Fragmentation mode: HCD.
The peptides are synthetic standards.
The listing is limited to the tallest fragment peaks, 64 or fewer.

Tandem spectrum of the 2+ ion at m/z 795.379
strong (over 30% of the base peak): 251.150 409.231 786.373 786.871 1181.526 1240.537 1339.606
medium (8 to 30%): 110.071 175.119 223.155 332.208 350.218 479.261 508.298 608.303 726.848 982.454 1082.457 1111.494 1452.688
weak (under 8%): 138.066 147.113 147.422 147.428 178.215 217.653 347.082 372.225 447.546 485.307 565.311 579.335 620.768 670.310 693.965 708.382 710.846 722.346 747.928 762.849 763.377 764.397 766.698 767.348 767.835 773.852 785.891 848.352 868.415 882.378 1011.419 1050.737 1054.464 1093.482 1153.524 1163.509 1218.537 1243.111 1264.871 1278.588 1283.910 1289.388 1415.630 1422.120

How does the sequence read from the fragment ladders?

Neutral mass 1588.743 Da (precursor m/z 795.379, 2+).

Start at 19.018 (water plus a proton) and follow the y series from the C-terminus:
y1 175.119: +156.101 = R
y3 409.231: +234.112 = a gap (could be A + Y, or F + S, or H + P, in either order)
y4 508.298: +99.067 = V
y5 579.335: +71.037 = A
y6 708.382: +129.047 = E
y7 868.415: +160.033 = C(+57.02)
y8 982.454: +114.039 = N
y9 1111.494: +129.040 = E
y10 1240.537: +129.043 = E
y11 1339.606: +99.069 = V
y12 1452.688: +113.082 = L/I
MH+ minus the last y ion: 137.06 = H

From the N-terminus, the b series, with one proton (1.007) as its origin:
b2 251.150: +250.143 = a gap (could be H + L/I, in either order)
b3 350.218: +99.068 = V
b4 479.261: +129.043 = E
b5 608.303: +129.042 = E
b6 722.346: +114.043 = N
b7 882.378: +160.032 = C(+57.02)
b8 1011.419: +129.041 = E
b9 1082.457: +71.038 = A
b10 1181.526: +99.069 = V
b11 1278.588: +97.062 = P
b12 1415.630: +137.042 = H
Taking water and the last b ion from MH+ leaves 156.11 = R

With a calculated mass of 1588.742 Da, HLVEENC[Carbamidomethyl]EAVPHR is the matched peptide. Telling L from I takes more than these masses.

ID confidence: very high, 99%
Peak assignments:
| m/z | ion |
|---|---|
| 409.231 | y3 |
| 251.150 | b2 |
| 1339.606 | y11 |
| 1181.526 | b10 |
| 786.871 | p-NH3++ |
| 1240.537 | y10 |
| 786.373 | p-H2O++ |
| 223.155 | a2 |
| 350.218 | b3 |
| 982.454 | y8 |
| 1111.494 | y9 |
| 1082.457 | b9 |
| 332.208 | b3-H2O |
| 479.261 | b4 |
| 175.119 | y1 |
| 110.071 | H immonium |
| 608.303 | b5 |
| 726.848 | y12++ |
| 1452.688 | y12 |
| 508.298 | y4 |
| 579.335 | y5 |
| 1415.630 | b12 |
| 868.415 | y7 |
| 1011.419 | b8 |
| 722.346 | b6 |
| 708.382 | y6 |
| 1153.524 | a10 |
| 670.310 | y11++ |
| 1093.482 | y9-H2O |
| 882.378 | b7 |
| 1278.588 | b11 |
| 1163.509 | b10-H2O |
| 620.768 | y10++ |
| 1054.464 | a9 |